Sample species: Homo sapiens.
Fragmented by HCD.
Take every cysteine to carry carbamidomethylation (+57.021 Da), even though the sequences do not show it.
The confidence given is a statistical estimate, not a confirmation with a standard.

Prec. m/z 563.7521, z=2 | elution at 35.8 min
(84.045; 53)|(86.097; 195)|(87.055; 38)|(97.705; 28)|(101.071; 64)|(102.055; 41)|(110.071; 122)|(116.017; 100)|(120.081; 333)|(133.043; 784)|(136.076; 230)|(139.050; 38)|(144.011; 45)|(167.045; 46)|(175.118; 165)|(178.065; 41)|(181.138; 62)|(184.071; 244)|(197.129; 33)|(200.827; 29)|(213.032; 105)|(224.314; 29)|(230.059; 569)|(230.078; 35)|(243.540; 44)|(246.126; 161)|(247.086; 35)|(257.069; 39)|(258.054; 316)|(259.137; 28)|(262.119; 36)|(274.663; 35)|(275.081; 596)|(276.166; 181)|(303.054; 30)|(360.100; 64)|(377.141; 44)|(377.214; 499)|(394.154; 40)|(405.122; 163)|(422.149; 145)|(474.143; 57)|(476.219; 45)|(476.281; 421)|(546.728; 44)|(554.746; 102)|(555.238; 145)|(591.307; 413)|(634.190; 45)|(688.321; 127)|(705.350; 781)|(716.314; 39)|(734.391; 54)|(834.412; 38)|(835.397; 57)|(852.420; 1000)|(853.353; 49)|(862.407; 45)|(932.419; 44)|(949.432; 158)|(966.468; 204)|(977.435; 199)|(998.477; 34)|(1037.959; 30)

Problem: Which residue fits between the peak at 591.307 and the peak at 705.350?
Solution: The interval measures 114.043 and matches asparagine (N), residue mass 114.043.

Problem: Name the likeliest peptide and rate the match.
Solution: CNFNDVTTR [high]

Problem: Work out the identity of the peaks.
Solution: 175.12 (y1+ +R) | 276.17 (y2+ +T) | 377.21 (y3+ +T) | 476.28 (y4+ +V) | 591.31 (y5+ +D) | 705.35 (y6+ +N) | 852.42 (y7+ +F) | 966.47 (y8+ +N) | 275.08 (b2+ +CN) | 422.15 (b3+ +F) | 259.14 (y2-NH3+) | 688.32 (y6-NH3+) | 834.41 (y7-H2O+) | 835.40 (y7-NH3+) | 949.43 (y8-NH3+) | 257.07 (b2-H2O+) | 258.05 (b2-NH3+) | 405.12 (b3-NH3+) | 634.19 (b5-NH3+) | 133.04 (a1+) | 247.09 (a2+) | 394.15 (a3+) | 554.75 (parent-H2O++) | 555.24 (parent-NH3++) | 230.08 (ND internal) | 262.12 (NF internal) | 87.06 (N immonium) | 120.08 (F immonium)

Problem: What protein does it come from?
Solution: CD59 glycoprotein (CD59, P13987), residues 70 to 78.

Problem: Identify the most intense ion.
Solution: You are looking at y7+ at m/z 852.420, which corresponds to the last 7 residues (FNDVTTR), charge 1+.

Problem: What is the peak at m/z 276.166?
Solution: For m/z 276.166, the assignment is y2+: the last 2 residues (TR), charge 1+.